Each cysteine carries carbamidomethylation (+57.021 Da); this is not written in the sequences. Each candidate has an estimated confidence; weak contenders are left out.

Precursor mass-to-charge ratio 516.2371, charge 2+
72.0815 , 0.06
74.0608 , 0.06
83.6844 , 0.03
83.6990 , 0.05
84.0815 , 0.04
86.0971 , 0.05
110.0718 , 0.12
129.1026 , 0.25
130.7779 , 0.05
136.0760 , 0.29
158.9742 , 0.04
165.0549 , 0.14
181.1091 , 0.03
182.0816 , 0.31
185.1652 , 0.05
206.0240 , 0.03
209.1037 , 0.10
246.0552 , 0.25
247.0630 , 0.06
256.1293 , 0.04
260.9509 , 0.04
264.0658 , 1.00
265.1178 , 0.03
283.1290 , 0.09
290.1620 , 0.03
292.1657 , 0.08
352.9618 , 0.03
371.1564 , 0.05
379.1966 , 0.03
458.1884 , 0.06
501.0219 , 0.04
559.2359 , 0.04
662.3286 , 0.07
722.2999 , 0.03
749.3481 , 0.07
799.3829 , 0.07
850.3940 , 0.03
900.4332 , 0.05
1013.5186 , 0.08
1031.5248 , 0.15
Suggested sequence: YKSPASDTY (prob. 99%)
Elemental formula: C46H66N10O17
Calculated monoisotopic mass: 1030.4607 Da
Matched intensity: 28%
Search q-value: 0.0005
Precursor neutral mass: 1030.460 Da
Residues the ladder does not order: Y1-K2, P4-D7
Ions assigned:
  182.08 y1
  283.13 y2
  292.17 b2
  379.20 b3
  749.35 b7
  850.39 b8
  265.12 y2-H2O
  722.30 y7-H2O
  256.13 internal SPA
  371.16 internal PASD
  74.06 imm(T)
  84.08 imm(K-NH3)
  136.08 imm(Y)

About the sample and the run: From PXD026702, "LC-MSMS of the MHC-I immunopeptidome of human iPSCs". Material from Homo sapiens was analysed. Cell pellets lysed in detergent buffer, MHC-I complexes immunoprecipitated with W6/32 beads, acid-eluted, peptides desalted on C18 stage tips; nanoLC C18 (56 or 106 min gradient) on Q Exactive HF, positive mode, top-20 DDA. The samples were not digested with a protease. The spectra were recorded on Q Exactive HF.